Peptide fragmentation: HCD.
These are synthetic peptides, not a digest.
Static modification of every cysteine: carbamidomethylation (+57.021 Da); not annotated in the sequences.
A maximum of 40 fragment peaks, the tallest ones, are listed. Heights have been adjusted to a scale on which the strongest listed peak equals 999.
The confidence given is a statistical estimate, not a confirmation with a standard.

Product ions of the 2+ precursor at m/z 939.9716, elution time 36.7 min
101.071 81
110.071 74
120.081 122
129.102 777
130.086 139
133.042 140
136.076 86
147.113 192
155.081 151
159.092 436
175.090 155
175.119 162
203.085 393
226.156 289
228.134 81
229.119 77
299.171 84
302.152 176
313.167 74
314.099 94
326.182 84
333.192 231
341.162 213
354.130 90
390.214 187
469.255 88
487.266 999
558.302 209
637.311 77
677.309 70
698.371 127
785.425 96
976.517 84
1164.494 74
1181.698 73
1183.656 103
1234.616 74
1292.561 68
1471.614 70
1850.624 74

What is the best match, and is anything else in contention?
MAVQSKAFCAGGLAPGWK [0.99]

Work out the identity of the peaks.
101.071 is immonium Q, 120.081 is immonium F, 129.102 is y(1)-18, 130.086 is y(1)-17, 133.042 is immonium C(cam), 147.113 is y(1), 155.081 is int. PG, 159.092 is immonium W, 175.090 is a(2), 203.085 is b(2), 228.134 is int. VQ, 299.171 is int. AVQ, 302.152 is b(3), 333.192 is y(2), 341.162 is int. PGW, 390.214 is y(3), 469.255 is y(4)-18, 487.266 is y(4), 558.302 is y(5), 698.371 is b(7)-18, 785.425 is y(8)

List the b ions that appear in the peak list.
b2 and b3.

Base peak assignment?
The ion observed at m/z 487.266 is y(4). It represents the last 4 residues (PGWK), charge 1+.